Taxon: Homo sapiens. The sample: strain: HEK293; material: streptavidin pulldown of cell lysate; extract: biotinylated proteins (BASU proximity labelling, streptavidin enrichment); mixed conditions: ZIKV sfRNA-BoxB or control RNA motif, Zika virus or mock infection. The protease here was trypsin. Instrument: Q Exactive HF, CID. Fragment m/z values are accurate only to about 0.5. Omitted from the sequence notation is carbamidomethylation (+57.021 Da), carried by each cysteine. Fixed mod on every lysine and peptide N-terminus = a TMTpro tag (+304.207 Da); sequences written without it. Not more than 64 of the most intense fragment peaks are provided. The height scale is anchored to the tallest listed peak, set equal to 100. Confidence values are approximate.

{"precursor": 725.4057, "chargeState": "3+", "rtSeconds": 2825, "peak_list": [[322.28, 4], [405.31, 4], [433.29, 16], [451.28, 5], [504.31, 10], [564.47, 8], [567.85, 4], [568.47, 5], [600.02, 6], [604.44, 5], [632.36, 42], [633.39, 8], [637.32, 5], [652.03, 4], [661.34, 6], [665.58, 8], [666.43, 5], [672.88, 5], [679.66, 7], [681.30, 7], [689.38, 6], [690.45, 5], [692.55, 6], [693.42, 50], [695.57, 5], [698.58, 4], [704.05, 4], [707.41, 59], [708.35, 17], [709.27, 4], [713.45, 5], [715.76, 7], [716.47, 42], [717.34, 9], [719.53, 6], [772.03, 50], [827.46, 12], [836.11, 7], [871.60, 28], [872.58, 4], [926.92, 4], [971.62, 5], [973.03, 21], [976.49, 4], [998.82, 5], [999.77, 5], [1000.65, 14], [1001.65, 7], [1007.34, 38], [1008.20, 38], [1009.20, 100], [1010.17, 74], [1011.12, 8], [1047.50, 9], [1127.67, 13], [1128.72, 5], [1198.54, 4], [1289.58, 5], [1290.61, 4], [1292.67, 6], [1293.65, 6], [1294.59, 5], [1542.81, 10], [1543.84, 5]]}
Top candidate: QAQPSCAPASRPPAK, 99%
Modified residues: only the fixed ones
Monoisotopic mass: 2173.1923 Da
Precursor error: +1.4 ppm
Explained intensity: 31%
Backbone bonds with an ion: 8 of 14
Taxon: Homo sapiens
Precursor neutral mass: 2173.195 Da
Interpreted peaks:
* 405.31 = a(1)
* 433.29 = b(1)
* 451.28 = y(1)
* 504.31 = b(2)
* 604.44 = a(3)
* 632.36 = b(3)
* 633.39 = b(3)+i
* 652.03 = b(10)(2+)
* 716.47 = y(4)
* 717.34 = y(4)+i
* 772.03 = y(12)(2+)
* 836.11 = y(13)(2+)
* 871.60 = y(14)(2+)
* 976.49 = b(6)
* 1047.50 = b(7)
* 1127.67 = y(8)
* 1128.72 = y(8)+i
* 1542.81 = y(12)
* 1543.84 = y(12)+i